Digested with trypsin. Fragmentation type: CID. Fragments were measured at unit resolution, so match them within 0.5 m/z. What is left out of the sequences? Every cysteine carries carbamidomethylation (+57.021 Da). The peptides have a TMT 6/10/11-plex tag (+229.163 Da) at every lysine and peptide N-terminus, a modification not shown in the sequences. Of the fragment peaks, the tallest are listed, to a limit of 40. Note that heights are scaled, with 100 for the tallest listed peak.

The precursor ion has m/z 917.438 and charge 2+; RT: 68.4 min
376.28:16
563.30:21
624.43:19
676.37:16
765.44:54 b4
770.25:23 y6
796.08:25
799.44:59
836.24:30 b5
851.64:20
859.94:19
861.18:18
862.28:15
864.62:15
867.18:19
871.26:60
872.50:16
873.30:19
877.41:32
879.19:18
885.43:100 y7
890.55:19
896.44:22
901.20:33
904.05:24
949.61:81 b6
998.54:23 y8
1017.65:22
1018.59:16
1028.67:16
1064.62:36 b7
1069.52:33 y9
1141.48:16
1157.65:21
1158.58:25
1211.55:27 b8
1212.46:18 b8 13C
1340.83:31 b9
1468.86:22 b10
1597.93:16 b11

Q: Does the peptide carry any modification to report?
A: Yes - oxidation on M12.

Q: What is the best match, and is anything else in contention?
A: LCYVALDFEQEM[Oxidation]A
Probability: 99%
Alternatives: -

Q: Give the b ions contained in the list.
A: b4, b5, b6, b7, b8, b9, b10 and b11.

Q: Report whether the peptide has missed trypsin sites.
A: Missed sites: 0.